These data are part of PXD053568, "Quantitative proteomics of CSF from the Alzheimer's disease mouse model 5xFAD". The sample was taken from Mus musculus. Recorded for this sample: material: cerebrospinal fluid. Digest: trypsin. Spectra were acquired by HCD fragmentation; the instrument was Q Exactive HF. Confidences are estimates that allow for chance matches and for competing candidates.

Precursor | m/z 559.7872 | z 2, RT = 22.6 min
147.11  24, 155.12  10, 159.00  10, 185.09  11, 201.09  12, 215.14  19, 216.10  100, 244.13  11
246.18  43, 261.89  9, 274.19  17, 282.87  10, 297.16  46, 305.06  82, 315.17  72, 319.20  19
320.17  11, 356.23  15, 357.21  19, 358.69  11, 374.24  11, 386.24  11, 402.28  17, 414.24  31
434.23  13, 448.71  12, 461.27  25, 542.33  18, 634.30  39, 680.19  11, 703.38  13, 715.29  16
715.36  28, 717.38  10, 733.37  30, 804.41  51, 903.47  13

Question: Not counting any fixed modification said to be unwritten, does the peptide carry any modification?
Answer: Yes. On the peptide: deamidation on N8.

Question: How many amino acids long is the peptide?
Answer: Its length is 11 residues.

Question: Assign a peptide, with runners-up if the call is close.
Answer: TNVAVAEN[Deamidated]TAK
Probability correct: 0.99

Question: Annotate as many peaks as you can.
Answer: y1+ at 147.11 | y3+ at 319.20 | y4+ at 434.23 | y6+ at 634.30 | y7+ at 733.37 | y8+ at 804.41 | b2+ at 216.10 | b3+ at 315.17 | y7-H2O+ at 715.36 | b3-H2O+ at 297.16 | internal-AE at 201.09

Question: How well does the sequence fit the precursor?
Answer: From the calculated m/z, 559.7880, an error of -1.5 ppm follows.

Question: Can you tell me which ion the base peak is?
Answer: The peak at m/z 216.10 is assigned to b2+, which represents the first 2 residues (TN), charge 1+.

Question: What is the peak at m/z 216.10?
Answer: The signal at m/z 216.10 is annotated b2+: the first 2 residues (TN), charge 1+.